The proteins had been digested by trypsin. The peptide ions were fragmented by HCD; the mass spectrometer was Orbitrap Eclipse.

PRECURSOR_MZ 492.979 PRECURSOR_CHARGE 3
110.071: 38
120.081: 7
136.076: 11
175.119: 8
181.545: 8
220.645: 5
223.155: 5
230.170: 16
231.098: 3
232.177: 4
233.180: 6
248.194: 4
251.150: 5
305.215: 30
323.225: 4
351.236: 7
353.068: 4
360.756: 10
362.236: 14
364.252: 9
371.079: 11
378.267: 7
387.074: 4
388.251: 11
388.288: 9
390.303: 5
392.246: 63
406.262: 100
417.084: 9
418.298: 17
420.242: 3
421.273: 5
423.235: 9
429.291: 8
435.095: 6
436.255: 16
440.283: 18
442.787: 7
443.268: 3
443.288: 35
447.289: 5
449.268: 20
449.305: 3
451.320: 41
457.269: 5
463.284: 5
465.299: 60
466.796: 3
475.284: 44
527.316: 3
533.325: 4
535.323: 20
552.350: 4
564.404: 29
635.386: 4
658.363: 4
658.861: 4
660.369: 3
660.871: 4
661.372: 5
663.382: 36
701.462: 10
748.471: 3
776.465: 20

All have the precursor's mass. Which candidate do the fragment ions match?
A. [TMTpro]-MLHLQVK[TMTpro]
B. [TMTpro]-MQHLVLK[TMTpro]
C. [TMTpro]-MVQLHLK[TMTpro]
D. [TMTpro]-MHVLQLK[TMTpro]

Select C ([TMTpro]-MVQLHLK[TMTpro]).

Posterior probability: 99%
Fragment matches:
451.320	y1+
564.404	y2+
701.462	y3+
351.236	y3++
436.255	b1+
535.323	b2+
663.382	b3+
776.465	b4+
457.269	b5++
635.386	a3+
748.471	a4+
110.071	imm. H
305.215	whole tag